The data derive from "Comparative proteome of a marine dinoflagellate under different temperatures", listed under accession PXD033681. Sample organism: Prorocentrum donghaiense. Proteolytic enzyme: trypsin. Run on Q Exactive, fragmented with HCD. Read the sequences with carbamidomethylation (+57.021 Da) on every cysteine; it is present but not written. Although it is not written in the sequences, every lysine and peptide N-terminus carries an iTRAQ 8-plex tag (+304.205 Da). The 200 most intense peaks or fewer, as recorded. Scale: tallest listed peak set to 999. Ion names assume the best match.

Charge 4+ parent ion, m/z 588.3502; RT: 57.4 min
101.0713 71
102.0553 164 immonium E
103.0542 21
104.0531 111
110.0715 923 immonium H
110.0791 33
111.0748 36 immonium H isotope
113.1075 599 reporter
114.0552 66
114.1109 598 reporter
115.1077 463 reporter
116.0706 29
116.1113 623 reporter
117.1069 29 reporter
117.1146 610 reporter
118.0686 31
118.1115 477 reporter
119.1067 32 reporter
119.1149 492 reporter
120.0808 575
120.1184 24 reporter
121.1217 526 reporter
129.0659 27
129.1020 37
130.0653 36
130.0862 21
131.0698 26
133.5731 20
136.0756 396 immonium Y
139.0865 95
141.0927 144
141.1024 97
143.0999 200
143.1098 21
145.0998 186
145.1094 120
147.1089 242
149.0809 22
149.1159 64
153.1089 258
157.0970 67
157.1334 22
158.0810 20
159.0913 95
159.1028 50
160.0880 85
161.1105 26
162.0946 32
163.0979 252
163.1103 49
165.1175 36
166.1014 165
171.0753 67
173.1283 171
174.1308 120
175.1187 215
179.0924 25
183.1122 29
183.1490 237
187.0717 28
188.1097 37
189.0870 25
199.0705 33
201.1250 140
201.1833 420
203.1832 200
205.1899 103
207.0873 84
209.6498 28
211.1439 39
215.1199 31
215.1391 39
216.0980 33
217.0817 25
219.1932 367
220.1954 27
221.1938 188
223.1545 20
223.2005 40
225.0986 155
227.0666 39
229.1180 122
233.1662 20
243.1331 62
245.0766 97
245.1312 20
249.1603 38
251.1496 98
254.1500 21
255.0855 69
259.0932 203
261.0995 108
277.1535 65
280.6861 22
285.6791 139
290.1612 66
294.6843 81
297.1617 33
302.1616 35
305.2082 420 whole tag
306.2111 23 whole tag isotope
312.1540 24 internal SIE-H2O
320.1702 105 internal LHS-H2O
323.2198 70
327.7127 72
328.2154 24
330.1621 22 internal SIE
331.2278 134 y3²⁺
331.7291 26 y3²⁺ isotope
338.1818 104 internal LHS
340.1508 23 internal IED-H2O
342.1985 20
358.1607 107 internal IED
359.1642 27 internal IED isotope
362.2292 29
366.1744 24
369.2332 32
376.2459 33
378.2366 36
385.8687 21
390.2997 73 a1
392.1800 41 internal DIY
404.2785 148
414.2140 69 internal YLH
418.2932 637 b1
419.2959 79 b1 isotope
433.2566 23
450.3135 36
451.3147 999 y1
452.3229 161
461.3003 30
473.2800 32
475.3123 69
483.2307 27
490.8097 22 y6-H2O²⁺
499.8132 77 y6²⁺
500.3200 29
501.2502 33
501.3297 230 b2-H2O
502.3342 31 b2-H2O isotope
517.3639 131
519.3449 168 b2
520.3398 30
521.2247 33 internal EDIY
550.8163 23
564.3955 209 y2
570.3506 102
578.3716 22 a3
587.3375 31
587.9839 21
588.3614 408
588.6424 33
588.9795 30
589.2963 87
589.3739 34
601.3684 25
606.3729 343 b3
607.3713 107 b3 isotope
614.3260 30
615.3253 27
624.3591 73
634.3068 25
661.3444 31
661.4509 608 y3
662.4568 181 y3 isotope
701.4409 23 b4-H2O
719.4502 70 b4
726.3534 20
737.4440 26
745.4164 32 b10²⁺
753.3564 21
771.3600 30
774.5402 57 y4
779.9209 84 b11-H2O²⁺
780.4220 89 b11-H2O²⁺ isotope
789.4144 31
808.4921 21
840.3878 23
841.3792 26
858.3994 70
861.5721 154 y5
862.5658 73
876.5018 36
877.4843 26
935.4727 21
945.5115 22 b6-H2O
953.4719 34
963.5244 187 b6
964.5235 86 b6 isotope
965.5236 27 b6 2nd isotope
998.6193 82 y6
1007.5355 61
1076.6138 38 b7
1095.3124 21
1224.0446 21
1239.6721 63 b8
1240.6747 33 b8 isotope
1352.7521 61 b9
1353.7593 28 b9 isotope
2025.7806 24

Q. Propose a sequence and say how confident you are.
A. ITSIEDIYLHSLPIK
Est. probability: 0.99

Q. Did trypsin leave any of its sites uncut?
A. The peptide contains none.

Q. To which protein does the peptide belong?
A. Small ribosomal subunit protein uS5 (PCOR1329_LOCUS64362, A0ABN9W5Z7, Prorocentrum cordatum), residues 751 to 765; it is shared, with other genes numbering 8.

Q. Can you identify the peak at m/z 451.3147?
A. The ion observed at m/z 451.3147 is y1. It represents the last residue (K), charge 1+.

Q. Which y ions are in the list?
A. y1, y2, y3, y4, y5 and y6.